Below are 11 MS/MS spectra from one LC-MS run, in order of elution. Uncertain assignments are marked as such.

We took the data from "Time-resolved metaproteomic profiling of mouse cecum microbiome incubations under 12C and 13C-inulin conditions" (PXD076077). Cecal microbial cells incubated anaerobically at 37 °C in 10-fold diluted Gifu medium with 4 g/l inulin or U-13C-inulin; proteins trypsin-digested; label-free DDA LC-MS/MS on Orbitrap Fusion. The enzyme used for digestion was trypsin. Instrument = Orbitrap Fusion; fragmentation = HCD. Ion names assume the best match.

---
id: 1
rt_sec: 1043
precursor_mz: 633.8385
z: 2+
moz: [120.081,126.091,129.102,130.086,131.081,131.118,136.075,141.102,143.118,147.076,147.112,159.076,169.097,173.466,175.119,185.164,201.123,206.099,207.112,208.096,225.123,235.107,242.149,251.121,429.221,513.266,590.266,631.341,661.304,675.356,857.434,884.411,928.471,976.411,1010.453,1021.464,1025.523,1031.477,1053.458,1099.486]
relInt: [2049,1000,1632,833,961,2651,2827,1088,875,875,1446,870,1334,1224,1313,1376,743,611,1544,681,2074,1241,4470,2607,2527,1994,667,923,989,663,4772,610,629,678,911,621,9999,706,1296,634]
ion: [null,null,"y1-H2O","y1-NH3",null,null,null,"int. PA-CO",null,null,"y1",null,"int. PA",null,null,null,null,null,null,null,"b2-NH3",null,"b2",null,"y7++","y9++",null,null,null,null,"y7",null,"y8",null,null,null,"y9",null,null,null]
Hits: {"IQPAPQELQDK": "very likely"}
Molecular formula: C55H91N15O19
Theoretical neutral mass: 1265.6616 Da
Stretches of unproven order: I1-Q2, P5-D10

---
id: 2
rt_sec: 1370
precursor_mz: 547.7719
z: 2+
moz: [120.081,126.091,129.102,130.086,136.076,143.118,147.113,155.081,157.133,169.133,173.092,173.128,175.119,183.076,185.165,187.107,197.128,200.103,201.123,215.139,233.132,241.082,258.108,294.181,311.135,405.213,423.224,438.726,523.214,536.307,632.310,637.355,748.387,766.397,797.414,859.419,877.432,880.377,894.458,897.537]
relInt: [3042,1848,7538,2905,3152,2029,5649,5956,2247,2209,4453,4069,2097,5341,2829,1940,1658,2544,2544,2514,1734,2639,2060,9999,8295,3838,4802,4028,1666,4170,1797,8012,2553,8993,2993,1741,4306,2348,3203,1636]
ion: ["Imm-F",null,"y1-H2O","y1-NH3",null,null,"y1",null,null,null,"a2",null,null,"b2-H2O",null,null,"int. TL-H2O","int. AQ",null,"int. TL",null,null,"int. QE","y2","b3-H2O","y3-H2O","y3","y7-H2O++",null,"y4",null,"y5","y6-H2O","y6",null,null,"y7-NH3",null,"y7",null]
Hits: {"EAQETLEFK": "near certain"}
Molecular formula: C48H75N11O18
Theoretical neutral mass: 1093.5292 Da
Stretches of unproven order: E1-A2

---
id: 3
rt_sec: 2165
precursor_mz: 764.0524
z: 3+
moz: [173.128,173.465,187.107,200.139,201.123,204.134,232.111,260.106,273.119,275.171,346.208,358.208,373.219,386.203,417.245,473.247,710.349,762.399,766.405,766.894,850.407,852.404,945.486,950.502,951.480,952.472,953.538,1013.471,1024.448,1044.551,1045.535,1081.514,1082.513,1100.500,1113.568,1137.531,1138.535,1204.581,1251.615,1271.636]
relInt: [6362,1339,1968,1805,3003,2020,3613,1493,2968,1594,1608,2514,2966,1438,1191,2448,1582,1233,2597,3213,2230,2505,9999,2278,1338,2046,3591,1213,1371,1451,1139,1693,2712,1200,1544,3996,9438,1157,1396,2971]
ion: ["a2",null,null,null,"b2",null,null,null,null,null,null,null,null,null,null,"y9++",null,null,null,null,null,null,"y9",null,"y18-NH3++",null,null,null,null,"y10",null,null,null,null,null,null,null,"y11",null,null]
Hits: {"TVGNSKPAAM(ox)IC(cam)VPSGVTEVEK": "toss-up"}
Likely interfering peptide: TLHPDNM(ox)AAGPASYGMTDTLGR/3 at m/z 764.69, with 850.407 y8, 1013.471 y9, 1024.448 b10, 1100.500 y10

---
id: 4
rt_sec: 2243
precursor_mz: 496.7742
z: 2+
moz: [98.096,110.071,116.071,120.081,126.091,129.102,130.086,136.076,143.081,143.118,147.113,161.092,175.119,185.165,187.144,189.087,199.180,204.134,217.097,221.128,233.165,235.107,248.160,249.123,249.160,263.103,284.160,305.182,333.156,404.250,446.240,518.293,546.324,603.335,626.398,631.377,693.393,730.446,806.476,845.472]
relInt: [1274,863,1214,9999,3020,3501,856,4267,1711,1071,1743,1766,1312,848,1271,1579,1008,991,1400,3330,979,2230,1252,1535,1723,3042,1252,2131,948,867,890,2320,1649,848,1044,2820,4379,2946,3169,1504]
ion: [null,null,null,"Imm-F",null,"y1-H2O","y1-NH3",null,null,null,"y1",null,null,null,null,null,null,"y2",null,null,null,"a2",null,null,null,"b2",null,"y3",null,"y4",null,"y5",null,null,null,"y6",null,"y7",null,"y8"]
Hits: {"FDVINVTGK": "near certain"}
Molecular formula: C45H73N11O14
Theoretical neutral mass: 991.5338 Da
Stretches of unproven order: none

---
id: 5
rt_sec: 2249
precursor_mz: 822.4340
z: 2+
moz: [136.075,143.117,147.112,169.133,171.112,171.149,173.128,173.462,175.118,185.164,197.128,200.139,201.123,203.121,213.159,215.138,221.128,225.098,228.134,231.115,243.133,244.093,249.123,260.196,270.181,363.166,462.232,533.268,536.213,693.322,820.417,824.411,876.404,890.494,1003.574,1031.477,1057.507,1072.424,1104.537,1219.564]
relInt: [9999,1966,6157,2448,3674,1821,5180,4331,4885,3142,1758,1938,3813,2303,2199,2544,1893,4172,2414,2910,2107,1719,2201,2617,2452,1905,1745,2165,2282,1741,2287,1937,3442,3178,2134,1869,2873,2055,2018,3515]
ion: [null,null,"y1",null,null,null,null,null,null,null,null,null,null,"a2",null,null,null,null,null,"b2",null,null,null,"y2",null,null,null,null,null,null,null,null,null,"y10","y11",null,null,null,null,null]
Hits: {"MVLC(cam)HLGSGASVTAIK": "toss-up", "MVIC(cam)HLGSGASVTAIK": "long shot"}

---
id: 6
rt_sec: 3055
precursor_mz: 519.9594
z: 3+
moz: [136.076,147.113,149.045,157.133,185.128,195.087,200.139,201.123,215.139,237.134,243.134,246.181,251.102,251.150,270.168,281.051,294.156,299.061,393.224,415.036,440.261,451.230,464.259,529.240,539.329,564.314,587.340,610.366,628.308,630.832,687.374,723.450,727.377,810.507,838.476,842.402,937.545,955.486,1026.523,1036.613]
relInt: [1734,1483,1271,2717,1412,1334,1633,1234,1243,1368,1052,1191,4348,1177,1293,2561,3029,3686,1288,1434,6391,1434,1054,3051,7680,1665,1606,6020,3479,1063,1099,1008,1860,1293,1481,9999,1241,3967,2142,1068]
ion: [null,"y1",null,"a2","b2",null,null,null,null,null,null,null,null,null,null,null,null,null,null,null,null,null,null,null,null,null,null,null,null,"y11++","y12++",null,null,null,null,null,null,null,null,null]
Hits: {"ALLEADADFRPVLK": "toss-up"}

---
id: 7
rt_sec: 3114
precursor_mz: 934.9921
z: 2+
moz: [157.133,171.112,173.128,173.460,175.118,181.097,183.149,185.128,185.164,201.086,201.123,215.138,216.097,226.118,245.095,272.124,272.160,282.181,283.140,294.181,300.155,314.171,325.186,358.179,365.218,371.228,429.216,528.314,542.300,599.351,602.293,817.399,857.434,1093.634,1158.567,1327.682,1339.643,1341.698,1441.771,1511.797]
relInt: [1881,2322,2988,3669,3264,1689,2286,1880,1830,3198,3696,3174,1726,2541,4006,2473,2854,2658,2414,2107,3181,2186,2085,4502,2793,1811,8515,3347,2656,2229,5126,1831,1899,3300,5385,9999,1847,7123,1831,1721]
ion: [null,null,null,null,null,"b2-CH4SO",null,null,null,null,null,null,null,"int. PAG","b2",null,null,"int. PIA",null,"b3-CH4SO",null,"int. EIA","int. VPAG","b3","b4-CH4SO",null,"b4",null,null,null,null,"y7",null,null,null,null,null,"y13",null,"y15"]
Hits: {"M(ox)PIAVPAGVTVEIAENNK": "very likely"}
Molecular formula: C81H137N21O27S
Theoretical neutral mass: 1867.9713 Da
Stretches of unproven order: M1-P2, P6-V11, E12-K18

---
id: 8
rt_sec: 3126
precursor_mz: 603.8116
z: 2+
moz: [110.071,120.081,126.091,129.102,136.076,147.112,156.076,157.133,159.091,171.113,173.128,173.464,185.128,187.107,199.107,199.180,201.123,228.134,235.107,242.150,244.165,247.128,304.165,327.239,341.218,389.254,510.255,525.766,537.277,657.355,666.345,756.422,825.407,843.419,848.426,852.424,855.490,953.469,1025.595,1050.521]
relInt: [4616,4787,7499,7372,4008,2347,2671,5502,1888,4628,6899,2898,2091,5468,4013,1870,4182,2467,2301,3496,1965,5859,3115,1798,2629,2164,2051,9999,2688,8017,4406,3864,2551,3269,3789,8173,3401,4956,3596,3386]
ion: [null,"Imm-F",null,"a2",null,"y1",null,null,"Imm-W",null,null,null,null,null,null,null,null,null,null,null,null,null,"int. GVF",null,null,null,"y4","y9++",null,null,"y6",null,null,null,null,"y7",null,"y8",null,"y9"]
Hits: {"GVPTWGVFTDK": "near certain"}
Molecular formula: C57H83N13O16
Theoretical neutral mass: 1205.6081 Da
Stretches of unproven order: G1-V2, G6-V7, F8-D10

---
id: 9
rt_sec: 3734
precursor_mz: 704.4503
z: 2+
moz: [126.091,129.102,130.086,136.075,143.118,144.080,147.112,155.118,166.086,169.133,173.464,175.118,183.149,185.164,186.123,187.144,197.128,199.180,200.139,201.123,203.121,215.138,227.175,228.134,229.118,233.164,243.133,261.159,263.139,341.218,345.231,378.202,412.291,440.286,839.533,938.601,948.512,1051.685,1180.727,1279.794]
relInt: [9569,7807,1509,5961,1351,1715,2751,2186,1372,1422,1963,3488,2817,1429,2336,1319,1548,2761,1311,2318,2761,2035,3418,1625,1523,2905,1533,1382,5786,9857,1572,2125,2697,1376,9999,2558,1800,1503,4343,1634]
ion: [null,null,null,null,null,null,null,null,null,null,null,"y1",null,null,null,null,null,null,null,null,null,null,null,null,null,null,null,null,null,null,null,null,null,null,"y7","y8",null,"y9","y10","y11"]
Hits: {"KVEIVPLEVIIR": "near certain"}
Molecular formula: C66H118N16O17
Theoretical neutral mass: 1406.8861 Da
Stretches of unproven order: P6-I11

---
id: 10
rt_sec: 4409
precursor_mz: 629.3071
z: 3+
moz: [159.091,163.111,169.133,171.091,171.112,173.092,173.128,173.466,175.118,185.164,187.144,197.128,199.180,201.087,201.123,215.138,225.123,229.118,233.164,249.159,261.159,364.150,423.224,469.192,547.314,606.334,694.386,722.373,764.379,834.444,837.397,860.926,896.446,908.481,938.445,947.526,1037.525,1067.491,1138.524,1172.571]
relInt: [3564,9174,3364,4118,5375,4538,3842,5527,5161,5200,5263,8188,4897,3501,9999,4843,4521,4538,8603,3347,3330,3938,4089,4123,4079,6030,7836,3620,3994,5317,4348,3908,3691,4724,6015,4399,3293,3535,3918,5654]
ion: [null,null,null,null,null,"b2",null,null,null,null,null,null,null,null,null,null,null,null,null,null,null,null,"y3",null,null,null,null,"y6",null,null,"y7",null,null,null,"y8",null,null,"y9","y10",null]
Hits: {"TAIYEAVAETDDALFEK": "very likely"}
Molecular formula: C84H128N18O31
Theoretical neutral mass: 1884.8993 Da
Stretches of unproven order: T1-A2, I3-V7, D12-L14, F15-K17

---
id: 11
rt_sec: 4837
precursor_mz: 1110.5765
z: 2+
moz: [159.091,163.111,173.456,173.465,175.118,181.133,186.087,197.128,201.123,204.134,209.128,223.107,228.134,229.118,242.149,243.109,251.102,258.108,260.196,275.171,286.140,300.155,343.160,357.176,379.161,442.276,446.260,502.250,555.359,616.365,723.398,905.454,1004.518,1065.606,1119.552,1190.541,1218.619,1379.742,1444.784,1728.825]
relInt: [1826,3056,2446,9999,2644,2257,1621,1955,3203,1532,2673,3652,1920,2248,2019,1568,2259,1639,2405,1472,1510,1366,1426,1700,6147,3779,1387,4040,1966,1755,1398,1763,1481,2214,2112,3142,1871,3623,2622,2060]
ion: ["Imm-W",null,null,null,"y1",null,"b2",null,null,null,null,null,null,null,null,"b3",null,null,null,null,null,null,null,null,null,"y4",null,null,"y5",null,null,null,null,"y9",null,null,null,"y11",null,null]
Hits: {"NAGLQEDIWQYFTVLPGIR": "very likely"}
Molecular formula: C103H154N26O29
Theoretical neutral mass: 2219.1375 Da
Stretches of unproven order: N1-A2, L4-I8, W9-Q10, Y11-V14, P16-I18